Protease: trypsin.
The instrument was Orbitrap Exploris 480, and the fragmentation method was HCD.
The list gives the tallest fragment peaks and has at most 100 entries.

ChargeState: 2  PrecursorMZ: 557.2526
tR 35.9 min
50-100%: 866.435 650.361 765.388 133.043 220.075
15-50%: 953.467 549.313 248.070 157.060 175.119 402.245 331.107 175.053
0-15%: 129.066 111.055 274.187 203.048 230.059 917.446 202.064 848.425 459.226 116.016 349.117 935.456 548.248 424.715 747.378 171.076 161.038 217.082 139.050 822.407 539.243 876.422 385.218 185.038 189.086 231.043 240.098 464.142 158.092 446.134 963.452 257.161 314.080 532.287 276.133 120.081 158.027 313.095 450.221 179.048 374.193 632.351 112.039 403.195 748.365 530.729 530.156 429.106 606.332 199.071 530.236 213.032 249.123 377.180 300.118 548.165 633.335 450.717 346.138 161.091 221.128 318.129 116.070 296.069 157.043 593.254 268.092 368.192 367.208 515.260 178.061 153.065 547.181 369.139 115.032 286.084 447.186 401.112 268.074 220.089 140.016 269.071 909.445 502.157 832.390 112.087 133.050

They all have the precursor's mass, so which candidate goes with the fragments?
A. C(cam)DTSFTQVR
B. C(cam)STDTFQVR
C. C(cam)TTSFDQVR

B, i.e. C(cam)STDTFQVR. b and y ion matches: 6 for A, 11 for B and 4 for C.

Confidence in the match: 0.99
Peak annotations: 866.435 (y7) | 650.361 (y5) | 765.388 (y6) | 133.043 (a1) | 220.075 (a2) | 953.467 (y8) | 549.313 (y4) | 248.070 (b2) | 175.119 (y1) | 402.245 (y3) | 331.107 (b3-H2O) | 274.187 (y2) | 230.059 (b2-H2O) | 848.425 (y7-H2O) | 349.117 (b3) | 935.456 (y8-H2O) | 548.248 (prec-H2O²⁺) | 424.715 (y7-H2O²⁺) | 747.378 (y6-H2O) | 171.076 (int. ST-H2O) | 217.082 (int. TD) | 385.218 (y3-NH3) | 189.086 (int. ST) | 464.142 (b4) | 158.092 (y1-NH3) | 446.134 (b4-H2O) | 257.161 (y2-NH3) | 532.287 (y4-NH3) | 276.133 (int. FQ) | 120.081 (immonium F) | 374.193 (y6-H2O²⁺) | 632.351 (y5-H2O) | 748.365 (y6-NH3) | 199.071 (int. TD-H2O) | 249.123 (int. TF) | 377.180 (int. TFQ) | 300.118 (int. TDT-H2O) | 633.335 (y5-NH3) | 161.091 (int. ST-CO) | 221.128 (int. TF-CO) | 318.129 (int. TDT) | 547.181 (b5-H2O) | 112.087 (immonium R-NH3)